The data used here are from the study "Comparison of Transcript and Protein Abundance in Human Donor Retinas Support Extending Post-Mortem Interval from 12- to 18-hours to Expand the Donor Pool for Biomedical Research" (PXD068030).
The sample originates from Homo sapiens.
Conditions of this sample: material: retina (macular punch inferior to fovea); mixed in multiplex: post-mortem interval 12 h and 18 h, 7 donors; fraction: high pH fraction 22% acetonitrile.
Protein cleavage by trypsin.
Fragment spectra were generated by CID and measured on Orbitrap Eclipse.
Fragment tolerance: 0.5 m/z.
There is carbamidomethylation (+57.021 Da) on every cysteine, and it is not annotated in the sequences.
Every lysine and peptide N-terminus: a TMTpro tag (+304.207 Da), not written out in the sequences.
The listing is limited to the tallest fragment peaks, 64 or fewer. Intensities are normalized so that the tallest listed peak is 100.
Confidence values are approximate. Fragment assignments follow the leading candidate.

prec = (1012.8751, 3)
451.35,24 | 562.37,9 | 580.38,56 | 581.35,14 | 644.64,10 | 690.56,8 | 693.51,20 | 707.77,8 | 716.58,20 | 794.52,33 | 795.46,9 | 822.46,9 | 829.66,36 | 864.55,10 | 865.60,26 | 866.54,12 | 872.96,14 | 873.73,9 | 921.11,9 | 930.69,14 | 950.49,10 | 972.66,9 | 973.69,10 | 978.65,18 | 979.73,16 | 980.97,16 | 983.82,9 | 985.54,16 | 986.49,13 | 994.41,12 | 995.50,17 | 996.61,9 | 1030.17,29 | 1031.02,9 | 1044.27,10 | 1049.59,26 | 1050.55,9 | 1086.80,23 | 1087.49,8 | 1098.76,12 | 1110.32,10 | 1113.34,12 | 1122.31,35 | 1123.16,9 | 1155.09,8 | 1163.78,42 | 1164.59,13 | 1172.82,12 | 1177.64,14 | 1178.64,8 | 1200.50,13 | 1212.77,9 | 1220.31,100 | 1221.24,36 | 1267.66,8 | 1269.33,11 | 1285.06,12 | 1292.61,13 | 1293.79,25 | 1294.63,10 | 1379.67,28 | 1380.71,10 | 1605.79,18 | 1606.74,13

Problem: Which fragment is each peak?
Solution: 451.35 is y_1 +K; 580.38 is y_2 +E; 693.51 is y_3 +L; 794.52 is y_4 +T; 865.60 is y_5 +A; 978.65 is y_6 +L; 716.58 is y_10 2+; 829.66 is y_12 2+ +PE; 872.96 is y_13 2+ +S; 930.69 is y_14 2+ +D; 994.41 is y_15 2+ +Q; 1044.27 is y_16 2+ +V; 562.37 is b_2 +EQ; 822.46 is b_4 +M(ox)I; 950.49 is b_5 +Q; 1049.59 is b_6 +V; 1177.64 is b_7 +Q; 1292.61 is b_8 +D; 1379.67 is b_9 +S; 1605.79 is b_11 +PE; 973.69 is b_14 2+ +PDQ; 1030.17 is b_15 2+ +L; 1086.80 is b_16 2+ +L; 1122.31 is b_17 2+ +A; 1172.82 is b_18 2+ +T; 1163.78 is b_18-H2O 2+; 1220.31 is b_19-H2O 2+; 581.35 is y_2 13C; 795.46 is y_4 13C; 866.54 is y_5 13C; 1050.55 is b_6 13C; 1178.64 is b_7 13C; 1380.71 is b_9 13C; 1606.74 is b_11 13C

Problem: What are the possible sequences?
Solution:
* EQM(ox)IQVQDSPEPDQLLATLEK | very strong

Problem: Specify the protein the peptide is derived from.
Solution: Serine/threonine-protein phosphatase 6 regulatory subunit 1 (PPP6R1, Q9UPN7), residues 224 to 244.

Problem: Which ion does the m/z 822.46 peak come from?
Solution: The signal at m/z 822.46 corresponds to b_4, namely the first 4 residues (EQMI), charge 1+.